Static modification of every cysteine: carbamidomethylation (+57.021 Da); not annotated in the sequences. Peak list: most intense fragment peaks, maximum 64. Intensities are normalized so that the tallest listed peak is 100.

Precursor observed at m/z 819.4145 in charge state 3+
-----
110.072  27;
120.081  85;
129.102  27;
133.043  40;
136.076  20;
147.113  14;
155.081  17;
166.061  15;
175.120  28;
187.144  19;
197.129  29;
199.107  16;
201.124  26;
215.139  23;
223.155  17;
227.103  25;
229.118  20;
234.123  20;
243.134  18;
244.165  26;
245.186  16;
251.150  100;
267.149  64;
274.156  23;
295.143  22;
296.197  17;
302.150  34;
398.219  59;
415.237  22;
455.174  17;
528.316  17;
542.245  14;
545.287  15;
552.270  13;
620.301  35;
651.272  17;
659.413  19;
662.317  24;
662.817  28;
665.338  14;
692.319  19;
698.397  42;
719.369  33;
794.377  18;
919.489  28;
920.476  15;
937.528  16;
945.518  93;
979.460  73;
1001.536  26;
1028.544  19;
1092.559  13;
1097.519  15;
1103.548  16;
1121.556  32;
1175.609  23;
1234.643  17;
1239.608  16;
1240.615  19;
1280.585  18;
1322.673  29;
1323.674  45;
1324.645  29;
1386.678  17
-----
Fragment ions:
ion	m/z
y1 +R	175.12
y5	620.30
y6 +V	719.37
y8 +SL	919.49
y9 +W(ox)	1121.56
y10 +L	1234.64
y17²⁺	1001.54
b2 +FF	295.14
b3 +C	455.17
b8	979.46
y9-H2O	1103.55
y9-H2O²⁺	552.27
a2	267.15
F immonium	120.08
C(cam) immonium	133.04
Peptide: FFCPTVNLDKLW(ox)SLVSEQTR [0.40] / anything else [0.60]
Neutral mass: 2455.222 Da

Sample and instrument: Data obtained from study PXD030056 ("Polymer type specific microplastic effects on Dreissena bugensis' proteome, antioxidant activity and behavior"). This one is from Dreissena rostriformis bugensis. Sample conditions: material: digestive gland. The peptides come from proteins digested with trypsin. The experiment used Q Exactive HF-X as its mass spectrometer.